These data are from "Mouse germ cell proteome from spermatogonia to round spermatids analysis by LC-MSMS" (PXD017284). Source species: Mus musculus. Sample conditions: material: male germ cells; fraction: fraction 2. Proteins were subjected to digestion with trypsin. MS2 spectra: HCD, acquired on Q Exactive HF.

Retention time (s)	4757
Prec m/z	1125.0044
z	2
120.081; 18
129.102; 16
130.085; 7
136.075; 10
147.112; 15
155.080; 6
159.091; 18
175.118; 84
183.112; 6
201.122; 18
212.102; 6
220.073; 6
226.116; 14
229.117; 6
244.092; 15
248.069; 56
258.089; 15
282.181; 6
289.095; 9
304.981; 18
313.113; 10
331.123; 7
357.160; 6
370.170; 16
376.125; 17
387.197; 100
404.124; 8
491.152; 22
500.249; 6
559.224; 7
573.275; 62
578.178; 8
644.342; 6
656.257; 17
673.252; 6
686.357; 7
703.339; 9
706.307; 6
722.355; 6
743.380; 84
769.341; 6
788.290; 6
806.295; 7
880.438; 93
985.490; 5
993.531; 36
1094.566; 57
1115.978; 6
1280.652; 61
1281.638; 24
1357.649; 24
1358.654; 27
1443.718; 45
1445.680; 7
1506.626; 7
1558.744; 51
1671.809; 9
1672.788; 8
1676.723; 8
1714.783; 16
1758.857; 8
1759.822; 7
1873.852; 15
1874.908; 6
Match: SC(cam)QDSLDYWTIHGLWPDR (prob. 99%)
Modifications: carbamidomethylation on C2
Formula: C100H141N27O31S
Mass error: -2.9 ppm
Matched intensity: 76%
Cleavages seen: 15 of 17
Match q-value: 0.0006
From protein: Ribonuclease T2-B (Rnaset2b, C0HKG6)
Cleavage: one end was not made by the enzyme
Order not fixed by the main ion series: S1-C2, P16-D17
Labelled peaks: 136.075 [imm. Y] | 159.091 [imm. W] | 175.118 [y1] | 183.112 [int(SL-H2O)] | 201.122 [int(SL)] | 220.073 [a2] | 229.117 [int(LD)] | 244.092 [int(QD)] | 248.069 [b2] | 289.095 [int(C(cam)Q)] | 313.113 [int(QDS-H2O)] | 331.123 [int(QDS)] | 370.170 [y3-NH3] | 376.125 [b3] | 387.197 [y3] | 404.124 [int(C(cam)QD)] | 491.152 [b4] | 573.275 [y4] | 578.178 [b5] | 673.252 [b6-H2O] | 686.357 [y5] | 722.355 [y11 2+] | 743.380 [y6] | 788.290 [b7-H2O] | 806.295 [b7] | 880.438 [y7] | 993.531 [y8] | 1094.566 [y9] | 1280.652 [y10] | 1443.718 [y11] | 1506.626 [b12] | 1558.744 [y12] | 1671.809 [y13] | 1676.723 [b14] | 1758.857 [y14] | 1873.852 [y15]